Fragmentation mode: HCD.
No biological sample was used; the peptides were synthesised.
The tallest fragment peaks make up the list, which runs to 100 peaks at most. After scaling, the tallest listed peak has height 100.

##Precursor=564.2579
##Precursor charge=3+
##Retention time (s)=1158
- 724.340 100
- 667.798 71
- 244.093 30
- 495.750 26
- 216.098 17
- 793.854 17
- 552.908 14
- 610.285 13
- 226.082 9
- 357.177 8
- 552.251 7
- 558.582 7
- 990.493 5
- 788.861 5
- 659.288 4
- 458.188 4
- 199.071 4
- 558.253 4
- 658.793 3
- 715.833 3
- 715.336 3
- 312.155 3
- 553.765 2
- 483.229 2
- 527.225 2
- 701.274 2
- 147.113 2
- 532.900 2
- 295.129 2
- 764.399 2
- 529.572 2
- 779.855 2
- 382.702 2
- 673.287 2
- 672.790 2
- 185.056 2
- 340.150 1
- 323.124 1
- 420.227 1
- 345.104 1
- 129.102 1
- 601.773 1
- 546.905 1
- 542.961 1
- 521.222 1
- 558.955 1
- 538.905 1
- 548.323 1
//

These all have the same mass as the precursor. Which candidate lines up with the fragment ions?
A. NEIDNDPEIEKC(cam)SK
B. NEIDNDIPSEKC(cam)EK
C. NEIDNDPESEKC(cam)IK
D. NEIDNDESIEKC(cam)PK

Select C (NEIDNDPESEKC(cam)IK).

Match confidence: very high, 99%
What each peak is: y1 at 147.11; y3 at 420.23; y4 at 548.32; y6 at 764.40; y6^2+ at 382.70; y8 at 990.49; y8^2+ at 495.75; y10^2+ at 610.29; y11^2+ at 667.80; y12^2+ at 724.34; y12^3+ at 483.23; y13^2+ at 788.86; b2 at 244.09; b3 at 357.18; b6 at 701.27; y1-H2O at 129.10; y10-NH3^2+ at 601.77; y11-H2O^2+ at 658.79; y11-NH3^2+ at 659.29; y12-H2O^2+ at 715.34; y12-NH3^2+ at 715.83; y13-H2O^2+ at 779.86; b2-H2O at 226.08; b3-NH3 at 340.15; a2 at 216.10; parent-H2O^3+ at 558.25; parent-NH3^3+ at 558.58; int DND at 345.10; int IDND at 458.19